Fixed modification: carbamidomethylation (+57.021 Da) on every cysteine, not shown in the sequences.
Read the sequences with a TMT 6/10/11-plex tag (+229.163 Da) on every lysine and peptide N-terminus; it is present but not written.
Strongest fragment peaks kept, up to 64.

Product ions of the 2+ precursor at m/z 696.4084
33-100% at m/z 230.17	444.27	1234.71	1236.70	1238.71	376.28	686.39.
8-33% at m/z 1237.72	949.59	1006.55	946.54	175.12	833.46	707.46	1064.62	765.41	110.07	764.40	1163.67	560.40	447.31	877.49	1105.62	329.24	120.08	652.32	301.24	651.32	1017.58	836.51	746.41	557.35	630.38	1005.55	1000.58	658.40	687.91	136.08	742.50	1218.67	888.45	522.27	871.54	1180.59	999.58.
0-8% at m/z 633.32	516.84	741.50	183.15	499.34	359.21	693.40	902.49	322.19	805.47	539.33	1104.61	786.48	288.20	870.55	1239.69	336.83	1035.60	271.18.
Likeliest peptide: GM(ox)SRRLASLR [90%]
Modifications: oxidation on M2
Monoisotopic mass: 1390.8030 Da
Intensity explained: 22%
Bond coverage: 6 of 9
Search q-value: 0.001
Source protein: Neurofibromin 1 (NF1, A0ABI7YV34)
Protein positions: 1135-1144
Taxon: Felis catus
Residues whose order the peaks leave open: M2-R5
Assignments: intact tag 230.17, b6 946.54, y1 175.12, b5 833.46, y9 1105.62, b7 1017.58, b7-H2O isotope 1000.58, b7-H2O 999.58, a5 805.47, b8 1104.61, y2 288.20, y2-NH3 271.18

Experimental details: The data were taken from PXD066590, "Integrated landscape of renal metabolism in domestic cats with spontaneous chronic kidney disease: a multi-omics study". Sample from Felis catus. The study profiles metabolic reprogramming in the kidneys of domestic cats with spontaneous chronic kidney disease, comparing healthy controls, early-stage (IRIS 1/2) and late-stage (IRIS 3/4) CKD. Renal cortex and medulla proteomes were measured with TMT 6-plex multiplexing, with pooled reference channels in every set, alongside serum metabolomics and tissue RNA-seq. Conditions of this sample: material: kidney medulla. The sample was digested using trypsin. The instrument used was Orbitrap Fusion Lumos.